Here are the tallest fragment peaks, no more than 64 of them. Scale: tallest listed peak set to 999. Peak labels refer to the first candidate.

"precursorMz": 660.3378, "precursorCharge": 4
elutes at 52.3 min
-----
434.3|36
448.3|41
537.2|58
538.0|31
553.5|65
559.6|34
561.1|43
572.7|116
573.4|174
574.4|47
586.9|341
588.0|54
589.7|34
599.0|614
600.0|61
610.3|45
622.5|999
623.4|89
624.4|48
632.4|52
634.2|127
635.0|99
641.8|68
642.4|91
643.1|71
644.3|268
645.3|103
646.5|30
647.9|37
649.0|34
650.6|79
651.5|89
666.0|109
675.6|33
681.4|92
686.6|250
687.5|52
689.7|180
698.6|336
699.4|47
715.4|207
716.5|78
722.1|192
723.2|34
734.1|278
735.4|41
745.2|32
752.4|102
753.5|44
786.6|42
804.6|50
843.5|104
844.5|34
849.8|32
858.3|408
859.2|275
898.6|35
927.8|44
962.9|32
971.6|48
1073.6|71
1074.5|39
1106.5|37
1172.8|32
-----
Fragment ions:
* 573.4 = y5
* 644.3 = y6 +A
* 715.4 = y7 +A
* 786.6 = y8 +A
* 843.5 = y9 +G
* 971.6 = y11 +GA
* 599.0 = y14^2 +PGA
* 634.2 = y15^2 +A
* 698.6 = y17^2 +AG
* 734.1 = y18^2 +A
* 586.9 = b12^2
* 622.5 = b13^2 +A
* 686.6 = b15^2 +AG
* 722.1 = b16^2 +A
* 574.4 = y5+i
* 645.3 = y6+i
* 716.5 = y7+i
* 844.5 = y9+i
Call: FGVTAQAPVMAVAAGAPGAGAGAAAPAEEK (very likely)
Modifications: none
Error: +0.0 ppm
Intensity explained: 57%
Cleavages seen: 10 of 29
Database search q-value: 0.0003
Measured neutral mass: 2637.322 Da

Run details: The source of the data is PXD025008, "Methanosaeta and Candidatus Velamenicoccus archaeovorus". Conditions of this sample: run type: fraction series; organism: Methanosaeta and Candidatus Velamenicoccus archaeovorus (enrichment culture); material: cells; medium: methanogenic medium with limonene as carbon source; fraction: gel slice 10. The sample was digested using trypsin. MS/MS on LTQ Orbitrap Velos, fragmentation by CID. Low-resolution MS/MS; allow 0.5 m/z on fragment masses.